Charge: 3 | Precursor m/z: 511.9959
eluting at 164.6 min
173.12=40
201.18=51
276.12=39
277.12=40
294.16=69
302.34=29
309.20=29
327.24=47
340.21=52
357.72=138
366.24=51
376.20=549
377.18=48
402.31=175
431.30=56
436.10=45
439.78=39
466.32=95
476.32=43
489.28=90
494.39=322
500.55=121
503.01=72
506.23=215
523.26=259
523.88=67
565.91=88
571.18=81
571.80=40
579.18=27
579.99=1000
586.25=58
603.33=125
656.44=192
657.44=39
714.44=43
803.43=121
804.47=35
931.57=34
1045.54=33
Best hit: [TMT6plex]-VLTLFQNIK[TMT6plex] 99%
Molecular formula: C67[13C]8H126N14[15N]2O17
Bond coverage: 5 of 8
Protein match: Armadillo repeat-containing protein 10 (ARMC10, Q8N2F6)
Residues: 280-288
Order not shown by the fragments: V1-L4
Interpreted peaks: 302.34 [y3++] | 366.24 [y4++] | 376.20 [y1] | 377.18 [y1 iso1] | 402.31 [b5++] | 439.78 [y5++] | 466.32 [b6++] | 489.28 [y2] | 506.23 [precursor-H2O+++] | 523.26 [b7++] | 579.99 [b8++] | 586.25 [y3-NH3] | 603.33 [y3] | 656.44 [b4] | 657.44 [b4 iso1] | 714.44 [y4-NH3] | 803.43 [b5] | 804.47 [b5 iso1] | 931.57 [b6] | 1045.54 [b7]

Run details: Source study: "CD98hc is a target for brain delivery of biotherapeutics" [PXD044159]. The sample was prepared from Homo sapiens. The sample was digested using trypsin. Instrument: Orbitrap Fusion, CID. The fragment scans are low resolution (about ±0.5 m/z).